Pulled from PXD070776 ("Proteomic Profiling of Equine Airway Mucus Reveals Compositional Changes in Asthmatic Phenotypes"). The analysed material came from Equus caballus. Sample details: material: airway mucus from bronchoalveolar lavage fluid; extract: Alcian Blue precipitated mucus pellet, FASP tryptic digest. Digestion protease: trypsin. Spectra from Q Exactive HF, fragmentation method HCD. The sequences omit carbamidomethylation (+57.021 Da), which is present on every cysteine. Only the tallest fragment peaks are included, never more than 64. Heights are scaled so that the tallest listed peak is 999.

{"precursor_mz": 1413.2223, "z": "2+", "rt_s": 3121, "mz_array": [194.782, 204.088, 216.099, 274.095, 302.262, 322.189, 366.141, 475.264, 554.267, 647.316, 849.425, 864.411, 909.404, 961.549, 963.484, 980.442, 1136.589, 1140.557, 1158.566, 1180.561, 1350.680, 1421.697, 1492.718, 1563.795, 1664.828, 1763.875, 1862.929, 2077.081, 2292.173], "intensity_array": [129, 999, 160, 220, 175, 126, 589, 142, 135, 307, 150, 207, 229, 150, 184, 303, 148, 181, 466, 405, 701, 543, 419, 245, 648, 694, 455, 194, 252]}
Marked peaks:
475.264 y4
647.316 y6
909.404 y8
980.442 y9
1180.561 y11
1350.680 y13
1421.697 y14
1492.718 y15
1563.795 y16
1664.828 y17
1763.875 y18
1862.929 y19
2077.081 y21
2292.173 y24
864.411 b9
963.484 b10
216.099 SGA internal
Ranking: {"LSAYVSGADVVVTAAAGLSLAFDGDSNVR": "99%"}
Mods: none
Monoisotopic mass: 2824.4243 Da
Cleavages seen: 15 of 28
From protein: Fc gamma binding protein (FCGBP, A0A3Q2I7S8)
Protein positions: 1867-1895
Protein's organism: Equus caballus